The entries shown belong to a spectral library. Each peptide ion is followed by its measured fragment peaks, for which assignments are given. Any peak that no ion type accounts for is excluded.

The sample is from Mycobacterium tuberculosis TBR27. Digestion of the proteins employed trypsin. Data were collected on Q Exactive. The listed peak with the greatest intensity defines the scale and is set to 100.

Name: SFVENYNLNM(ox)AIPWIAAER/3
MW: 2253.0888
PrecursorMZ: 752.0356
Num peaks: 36
120.081 4 imm. F
136.076 4 imm. Y
159.091 1 imm. W
175.119 8 y1
201.123 2 internal VE-CO
207.113 18 a2
219.079 1 internal M(ox)A
228.135 2 internal NL
229.119 4 internal VE
235.107 18 b2
256.144 5 internal PW-CO
262.086 4 internal NM(ox)
278.113 2 internal NY
284.139 11 internal PW
333.123 3 internal NM(ox)A
334.175 6 b3
343.162 2 internal VEN
375.202 1 y3
397.223 5 internal IPW
421.730 10 y7++
446.237 9 y4
463.220 2 b4
489.213 2 internal NLNM(ox)
559.320 13 y5
668.335 1 internal PWIAAE
722.318 1 b6-H2O
723.297 2 b6-NH3
740.329 2 b6
745.403 5 y6
825.432 3 y7-NH3
837.346 3 b7-NH3
842.451 100 y7
955.534 3 y8
967.450 1 b8
1026.566 3 y9
1027.583 1 y9 M+1
Posterior probability: 99%